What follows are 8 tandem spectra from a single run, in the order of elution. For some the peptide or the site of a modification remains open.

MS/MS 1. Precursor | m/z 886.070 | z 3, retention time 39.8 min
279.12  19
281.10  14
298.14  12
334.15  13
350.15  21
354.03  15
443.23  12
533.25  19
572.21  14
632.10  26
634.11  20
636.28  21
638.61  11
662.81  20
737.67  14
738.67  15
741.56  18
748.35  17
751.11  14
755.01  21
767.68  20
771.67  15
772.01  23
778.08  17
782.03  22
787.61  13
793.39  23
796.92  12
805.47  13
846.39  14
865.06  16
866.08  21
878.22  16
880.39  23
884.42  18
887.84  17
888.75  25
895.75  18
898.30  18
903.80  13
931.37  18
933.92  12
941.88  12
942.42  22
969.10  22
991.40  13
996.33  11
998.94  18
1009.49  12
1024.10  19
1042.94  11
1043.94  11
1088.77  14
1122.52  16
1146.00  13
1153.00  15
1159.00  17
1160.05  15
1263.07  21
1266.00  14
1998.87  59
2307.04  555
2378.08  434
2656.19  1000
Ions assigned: 636.28 = y11^2; 998.94 = y17^2; 2307.04 = y20 +PNV; 2378.08 = y21 +A; 1263.07 = y22^2 +F; 279.12 = b2 +MF; 350.15 = b3 +A; 880.39 = p-17^3; 2656.19 = p
Proposed peptide: MFAPNVDQM(+15.99)HVVNHC(+57.02)EGTPTVEK [60%]

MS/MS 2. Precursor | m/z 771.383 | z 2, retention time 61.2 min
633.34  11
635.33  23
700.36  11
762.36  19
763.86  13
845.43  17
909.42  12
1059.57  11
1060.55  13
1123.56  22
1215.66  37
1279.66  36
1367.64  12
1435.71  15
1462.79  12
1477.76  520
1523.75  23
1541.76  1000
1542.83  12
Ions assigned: 633.34 = y5; 1123.56 = y9; 1279.66 = y10 +R; 909.42 = b7; 1367.64 = b11; 1059.57 = y9-64; 1215.66 = y10-64; 845.43 = b7-64; 1541.76 = p
Proposed peptide: FDRPFM(+15.99)VIVMDR [90%]
Modifications: oxidation on M6; Theoretical neutral mass: 1540.7530 Da; Share of listed intensity explained: 64%

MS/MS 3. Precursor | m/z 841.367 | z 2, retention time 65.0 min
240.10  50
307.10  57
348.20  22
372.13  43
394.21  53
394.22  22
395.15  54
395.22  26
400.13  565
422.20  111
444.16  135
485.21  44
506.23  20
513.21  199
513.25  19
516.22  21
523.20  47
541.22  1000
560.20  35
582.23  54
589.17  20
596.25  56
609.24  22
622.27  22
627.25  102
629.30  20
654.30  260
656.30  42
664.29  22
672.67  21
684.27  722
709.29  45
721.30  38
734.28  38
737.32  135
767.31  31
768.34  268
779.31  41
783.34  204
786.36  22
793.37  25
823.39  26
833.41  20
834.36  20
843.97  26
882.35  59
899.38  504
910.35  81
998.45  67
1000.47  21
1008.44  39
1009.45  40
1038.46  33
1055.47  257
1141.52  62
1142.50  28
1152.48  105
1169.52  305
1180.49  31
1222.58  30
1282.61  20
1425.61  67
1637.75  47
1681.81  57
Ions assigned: 307.10 = y2 +C(+57.02)Q; 444.16 = y3 +H; 541.22 = y4 +P; 654.30 = y5 +L; 768.34 = y6 +N; 899.38 = y7 +M; 998.45 = y8 +V; 1055.47 = y9 +G; 1169.52 = y10 +N; 1282.61 = y11 +I; 240.10 = b2 +(-17.03)-QQ; 400.13 = b3 +C(+57.02); 513.21 = b4 +I; 627.25 = b5 +N; 684.27 = b6 +G; 783.34 = b7 +V; 523.20 = y4-18; 882.35 = y7-17; 1152.48 = y10-17; 1425.61 = y12-17; 372.13 = a3; 485.21 = a4; 348.20 = internal-LPH; 395.15 = internal-PHC(+57.02); 516.22 = internal-QC(+57.02)IN
Proposed peptide: (-17.03)-QQC(+57.02)INGVMNLPHC(+57.02)Q [99%]
Modifications: cyclisation to pyroglutamate on the N-terminus, carbamidomethylation on C3 and carbamidomethylation on C13; Theoretical neutral mass: 1680.7171 Da; Share of listed intensity explained: 78%

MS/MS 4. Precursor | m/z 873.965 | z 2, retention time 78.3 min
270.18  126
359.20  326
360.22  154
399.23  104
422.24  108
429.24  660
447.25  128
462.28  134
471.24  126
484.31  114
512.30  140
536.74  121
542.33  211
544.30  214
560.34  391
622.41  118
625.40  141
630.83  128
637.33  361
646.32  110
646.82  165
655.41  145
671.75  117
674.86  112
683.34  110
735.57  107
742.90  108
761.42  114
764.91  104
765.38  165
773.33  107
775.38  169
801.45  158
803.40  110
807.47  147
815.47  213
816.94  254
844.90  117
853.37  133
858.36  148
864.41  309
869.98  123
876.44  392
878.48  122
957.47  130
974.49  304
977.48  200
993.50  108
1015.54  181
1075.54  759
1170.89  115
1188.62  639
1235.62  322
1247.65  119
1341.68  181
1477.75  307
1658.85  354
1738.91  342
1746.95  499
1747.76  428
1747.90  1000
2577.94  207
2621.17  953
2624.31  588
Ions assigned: 422.24 = y3 +QFK; 637.33 = y5 +TN; 765.38 = y6 +Q; 878.48 = y7 +L; 993.50 = y8 +D; 1235.62 = y10 +IE; 1477.75 = y12 +IE; 270.18 = b3 +GVL; 512.30 = b5 +IE; 625.40 = b6 +I
Proposed peptide: GVLIEIEDLQTNQFK [90%]
Modifications: none; Theoretical neutral mass: 1745.9200 Da; Share of listed intensity explained: 12%
Likely also present: VFSIIITNTVDSVPSR, 2+, precursor 874.48. Ions: 359.20 = y3; 560.34 = b5; 974.49 = y9; 1075.54 = y10; 1188.62 = y11

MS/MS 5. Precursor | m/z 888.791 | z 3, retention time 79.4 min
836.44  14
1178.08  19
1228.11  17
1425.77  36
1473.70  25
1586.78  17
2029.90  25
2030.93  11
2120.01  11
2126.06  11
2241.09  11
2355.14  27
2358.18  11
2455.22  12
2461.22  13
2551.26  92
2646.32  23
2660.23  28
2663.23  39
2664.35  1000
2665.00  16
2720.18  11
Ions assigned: 1425.77 = y13; 2126.06 = y19; 2241.09 = y20 +D; 2355.14 = y21 +N; 1178.08 = y21^2; 2551.26 = y23 +PV; 1473.70 = b13; 1586.78 = b14 +I; 2461.22 = b22; 2664.35 = p
Proposed peptide: IPVNDEEQTNVPHIYAIGDILEGK [90%]
Modifications: none; Theoretical neutral mass: 2663.3443 Da; Share of listed intensity explained: 85%

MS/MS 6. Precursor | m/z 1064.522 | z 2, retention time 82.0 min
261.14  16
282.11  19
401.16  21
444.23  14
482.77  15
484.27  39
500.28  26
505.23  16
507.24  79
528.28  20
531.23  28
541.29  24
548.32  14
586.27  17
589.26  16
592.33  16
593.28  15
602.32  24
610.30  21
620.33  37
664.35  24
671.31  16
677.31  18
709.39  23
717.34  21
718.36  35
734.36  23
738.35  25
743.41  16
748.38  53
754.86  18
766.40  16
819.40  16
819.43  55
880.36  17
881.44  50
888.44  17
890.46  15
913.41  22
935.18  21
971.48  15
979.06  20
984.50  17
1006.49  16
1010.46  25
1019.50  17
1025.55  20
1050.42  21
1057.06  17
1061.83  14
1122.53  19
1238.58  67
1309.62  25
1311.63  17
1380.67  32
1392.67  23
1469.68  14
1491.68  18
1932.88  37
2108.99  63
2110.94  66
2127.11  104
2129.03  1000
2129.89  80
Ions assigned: 709.39 = y7; 881.44 = y9 +GD; 1010.46 = y10 +E; 1238.58 = y12 +DL; 1309.62 = y13 +A; 1380.67 = y14 +A; 754.86 = y15^2 +Q; 507.24 = b4; 620.33 = b5 +I; 748.38 = b6 +Q; 819.43 = b7 +A; 890.46 = b8 +A; 1491.68 = y15-17; 602.32 = b5-18; 592.33 = a5
Proposed peptide: YTLEIQAADLEGDGLTSFGK [90%]
Modifications: none; Theoretical neutral mass: 2127.0372 Da; Share of listed intensity explained: 20%; Protein match: Cadherin-1 (LOC106562057, A0A1S3KU01)

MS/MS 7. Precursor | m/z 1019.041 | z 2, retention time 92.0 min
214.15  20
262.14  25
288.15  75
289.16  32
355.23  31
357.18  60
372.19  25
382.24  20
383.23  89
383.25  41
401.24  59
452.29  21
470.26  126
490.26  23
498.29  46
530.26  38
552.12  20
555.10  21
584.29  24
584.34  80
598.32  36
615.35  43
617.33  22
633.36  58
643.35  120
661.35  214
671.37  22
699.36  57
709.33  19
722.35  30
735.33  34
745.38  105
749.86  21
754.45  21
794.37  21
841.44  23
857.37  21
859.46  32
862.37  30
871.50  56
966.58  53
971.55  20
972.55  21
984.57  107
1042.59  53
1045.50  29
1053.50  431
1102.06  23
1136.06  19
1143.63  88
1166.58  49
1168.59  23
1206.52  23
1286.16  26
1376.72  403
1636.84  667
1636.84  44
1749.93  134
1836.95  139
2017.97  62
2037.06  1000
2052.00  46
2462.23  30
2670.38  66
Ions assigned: 722.35 = y6; 1053.50 = y9 +PFS; 1166.58 = y10 +I; 1376.72 = y12 +PI; 1636.84 = y14 +PY; 1749.93 = y15 +L; 1836.95 = y16 +S; 288.15 = b3 +TVS; 401.24 = b4 +L; 498.29 = b5 +P; 661.35 = b6 +Y; 871.50 = b8 +PI; 984.57 = b9 +I; 383.23 = b4-18; 643.35 = b6-18; 966.58 = b9-18; 633.36 = a6; 2037.06 = p; 584.34 = internal-PYPII
Proposed peptide: TVSLPYPIIPFSSETVMR [90%]
Modifications: none; Theoretical neutral mass: 2036.0652 Da; Share of listed intensity explained: 59%

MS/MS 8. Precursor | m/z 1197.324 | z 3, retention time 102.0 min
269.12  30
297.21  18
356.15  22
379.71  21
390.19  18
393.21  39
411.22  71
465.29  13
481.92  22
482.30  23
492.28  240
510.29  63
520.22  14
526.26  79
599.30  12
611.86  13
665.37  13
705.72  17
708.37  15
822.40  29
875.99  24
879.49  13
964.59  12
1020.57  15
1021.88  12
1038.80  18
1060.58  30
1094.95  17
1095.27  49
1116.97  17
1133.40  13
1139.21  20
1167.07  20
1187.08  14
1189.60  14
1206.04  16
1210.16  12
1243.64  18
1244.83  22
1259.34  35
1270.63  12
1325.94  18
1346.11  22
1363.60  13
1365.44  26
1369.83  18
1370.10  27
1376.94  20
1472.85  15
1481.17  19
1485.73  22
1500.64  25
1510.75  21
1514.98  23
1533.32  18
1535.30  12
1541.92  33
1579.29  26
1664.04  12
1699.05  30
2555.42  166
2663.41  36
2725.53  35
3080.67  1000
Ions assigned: 2555.42 = y23; 2725.53 = y25 +AV; 3080.67 = y29; 411.22 = b4; 510.29 = b5 +V; 393.21 = b4-18; 492.28 = b5-18; 482.30 = a5; 269.12 = internal-PGN; 526.26 = internal-PGNSAV
Proposed peptide: (-17.03)-QVVTVPGNSAVPVYFTVVPLVIGNIPIHVDAYTK [60%]

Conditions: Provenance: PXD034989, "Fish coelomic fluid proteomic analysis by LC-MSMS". Digestion enzyme: trypsin. Instrument for these spectra: timsTOF Pro.